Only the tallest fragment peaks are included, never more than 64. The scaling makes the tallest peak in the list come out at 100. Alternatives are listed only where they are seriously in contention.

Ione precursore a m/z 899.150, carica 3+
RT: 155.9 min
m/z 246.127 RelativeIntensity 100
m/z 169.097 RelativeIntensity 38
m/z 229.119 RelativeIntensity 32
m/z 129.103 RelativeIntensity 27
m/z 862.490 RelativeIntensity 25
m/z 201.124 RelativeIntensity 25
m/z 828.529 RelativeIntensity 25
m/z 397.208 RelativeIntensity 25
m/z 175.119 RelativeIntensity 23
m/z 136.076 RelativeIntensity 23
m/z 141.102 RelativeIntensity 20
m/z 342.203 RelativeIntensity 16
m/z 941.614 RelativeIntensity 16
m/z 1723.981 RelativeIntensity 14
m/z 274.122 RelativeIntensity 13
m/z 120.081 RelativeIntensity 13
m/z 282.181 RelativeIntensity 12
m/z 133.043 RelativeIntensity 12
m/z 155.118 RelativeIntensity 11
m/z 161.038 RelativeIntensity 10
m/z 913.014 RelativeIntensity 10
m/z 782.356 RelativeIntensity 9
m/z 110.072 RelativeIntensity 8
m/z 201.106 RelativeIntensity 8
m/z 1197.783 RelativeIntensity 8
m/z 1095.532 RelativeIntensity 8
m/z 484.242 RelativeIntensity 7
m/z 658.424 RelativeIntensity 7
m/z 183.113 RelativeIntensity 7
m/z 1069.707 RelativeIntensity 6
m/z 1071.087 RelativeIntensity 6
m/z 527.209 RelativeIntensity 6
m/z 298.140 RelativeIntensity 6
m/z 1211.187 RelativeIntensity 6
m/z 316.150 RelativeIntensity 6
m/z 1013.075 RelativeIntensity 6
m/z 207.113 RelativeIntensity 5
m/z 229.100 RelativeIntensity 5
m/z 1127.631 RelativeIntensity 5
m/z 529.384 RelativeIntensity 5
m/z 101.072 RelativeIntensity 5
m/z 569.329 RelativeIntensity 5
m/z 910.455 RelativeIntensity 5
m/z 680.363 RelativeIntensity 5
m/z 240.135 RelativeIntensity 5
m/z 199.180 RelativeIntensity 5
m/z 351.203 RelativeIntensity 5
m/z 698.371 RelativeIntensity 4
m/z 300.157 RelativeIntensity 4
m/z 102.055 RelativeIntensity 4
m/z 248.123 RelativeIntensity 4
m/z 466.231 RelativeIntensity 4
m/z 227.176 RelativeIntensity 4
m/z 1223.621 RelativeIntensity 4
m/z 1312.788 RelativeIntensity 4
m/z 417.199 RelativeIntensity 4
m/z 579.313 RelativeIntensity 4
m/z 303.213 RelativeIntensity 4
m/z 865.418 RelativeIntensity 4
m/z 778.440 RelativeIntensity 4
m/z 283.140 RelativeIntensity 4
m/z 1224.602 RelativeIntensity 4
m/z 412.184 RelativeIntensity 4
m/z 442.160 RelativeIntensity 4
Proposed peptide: C(cam)IPALDSLTPANEDQKIGIEIIKR as its M+1 isotope
ID confidence: 90%
Mods: carbamidomethylation on C1; Elemental formula: C117H200N32O38S; Taxon: Homo sapiens; Order taken from the database: C1-I2, P3-D6, S7-L8, P10-A11, N12-E13, G18-I19
Ion assignments: 175.119 = y1, 303.213 = y2, 529.384 = y4, 658.424 = y5, 828.529 = y7, 941.614 = y8, 1069.707 = y9, 1197.783 = y10, 1312.788 = y11, 778.440 = y13++, 1723.981 = y15, 862.490 = y15++, 913.014 = y16++, 1013.075 = y18++, 1211.187 = y22++, 274.122 = b2, 133.043 = a1, 246.127 = a2, 141.102 = internal-PA-CO, 169.097 = internal-PA, 183.113 = internal-SL-H2O, 199.180 = internal-II-CO, 201.124 = internal-SL, 227.176 = internal-II, 229.119 = internal-LD, 282.181 = internal-IPA, 283.140 = internal-PAN, 298.140 = internal-LDS-H2O, 300.157 = internal-ALD, 316.150 = internal-LDS, 397.208 = internal-PALD, 412.184 = internal-PANE, 417.199 = internal-DSLT, 484.242 = internal-PALDS, 527.209 = internal-PANED, 101.072 = Q immonium, 102.055 = E immonium

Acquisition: Source organism: Homo sapiens. The sample: material: peripheral blood mononuclear cells; treatment: inflammatory stimulation; extract: cytoplasmic protein fraction; method: Q Exactive, shotgun LC-MS/MS. Proteins were subjected to digestion with trypsin. Ions fragmented via HCD.